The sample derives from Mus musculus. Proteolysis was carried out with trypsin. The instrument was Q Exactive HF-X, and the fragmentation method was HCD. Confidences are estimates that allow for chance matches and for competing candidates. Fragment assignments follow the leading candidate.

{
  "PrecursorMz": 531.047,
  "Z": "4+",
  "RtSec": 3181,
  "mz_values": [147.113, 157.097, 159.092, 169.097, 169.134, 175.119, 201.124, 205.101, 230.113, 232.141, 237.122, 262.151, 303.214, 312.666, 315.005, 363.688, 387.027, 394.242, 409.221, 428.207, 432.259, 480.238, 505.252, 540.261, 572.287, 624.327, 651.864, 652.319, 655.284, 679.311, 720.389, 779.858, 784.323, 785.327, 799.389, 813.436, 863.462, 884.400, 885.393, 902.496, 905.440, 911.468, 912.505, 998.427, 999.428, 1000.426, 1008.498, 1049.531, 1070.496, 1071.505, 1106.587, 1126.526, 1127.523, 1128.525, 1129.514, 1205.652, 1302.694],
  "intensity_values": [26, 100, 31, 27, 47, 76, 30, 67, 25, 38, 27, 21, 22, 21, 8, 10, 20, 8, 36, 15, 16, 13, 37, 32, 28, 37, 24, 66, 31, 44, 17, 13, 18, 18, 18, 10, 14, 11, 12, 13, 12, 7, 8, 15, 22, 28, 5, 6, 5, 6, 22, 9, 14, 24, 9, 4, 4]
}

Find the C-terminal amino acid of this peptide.
R (arginine).

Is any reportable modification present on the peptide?
No, there is none to report.

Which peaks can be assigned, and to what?
175.119 (y(1)+); 303.214 (y(2)+); 432.259 (y(3)+); 394.242 (y(6)++); 902.496 (y(7)+); 1106.587 (y(9)+); 1205.652 (y(10)+); 1302.694 (y(11)+); 651.864 (y(11)++); 863.462 (y(15)++); 169.097 (b(2)+)

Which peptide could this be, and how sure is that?
APVKPPTQPVGFDLEIEKR, almost certain

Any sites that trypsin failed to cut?
The peptide has 1, after K18.

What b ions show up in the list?
b2.

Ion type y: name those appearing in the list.
y1, y2, y3, y6, y7, y9, y10, y11 and y15.

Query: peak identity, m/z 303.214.
Identity of m/z 303.214: y(2)+ - the last 2 residues (KR), charge 1+.